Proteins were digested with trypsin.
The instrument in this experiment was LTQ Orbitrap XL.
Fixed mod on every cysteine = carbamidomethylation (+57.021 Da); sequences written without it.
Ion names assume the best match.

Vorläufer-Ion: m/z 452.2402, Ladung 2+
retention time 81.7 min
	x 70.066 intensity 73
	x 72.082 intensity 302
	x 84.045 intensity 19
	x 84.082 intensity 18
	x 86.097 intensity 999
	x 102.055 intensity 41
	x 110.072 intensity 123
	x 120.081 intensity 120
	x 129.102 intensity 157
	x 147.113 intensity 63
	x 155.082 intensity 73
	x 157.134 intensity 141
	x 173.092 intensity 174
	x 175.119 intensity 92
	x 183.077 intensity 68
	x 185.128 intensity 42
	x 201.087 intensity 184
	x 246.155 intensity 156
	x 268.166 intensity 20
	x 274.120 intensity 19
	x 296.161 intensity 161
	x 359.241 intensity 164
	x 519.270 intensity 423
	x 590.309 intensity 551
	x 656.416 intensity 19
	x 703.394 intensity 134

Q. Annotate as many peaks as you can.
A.
* 175.119 = y1+
* 246.155 = y2+
* 359.241 = y3+
* 519.270 = y4+
* 590.309 = y5+
* 703.394 = y6+
* 201.087 = b2+
* 183.077 = b2-H2O+
* 296.161 = b3-H2O+
* 102.055 = a1+
* 173.092 = a2+
* 157.134 = AL-CO internal
* 185.128 = AL internal
* 274.120 = CL internal
* 84.045 = imm(E-H2O)
* 86.097 = imm(L/I)

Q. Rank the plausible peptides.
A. EALACLAR
Estimated probability: 0.99

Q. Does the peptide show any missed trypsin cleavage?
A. Count: 0.

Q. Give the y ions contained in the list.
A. y1, y2, y3, y4, y5 and y6.

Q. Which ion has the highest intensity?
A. The ion imm(L/I) accounts for m/z 86.097: the immonium ion of leucine or isoleucine.

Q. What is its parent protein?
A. Aminotransferase (PP_4692, Q88DX6), residues 185 to 192.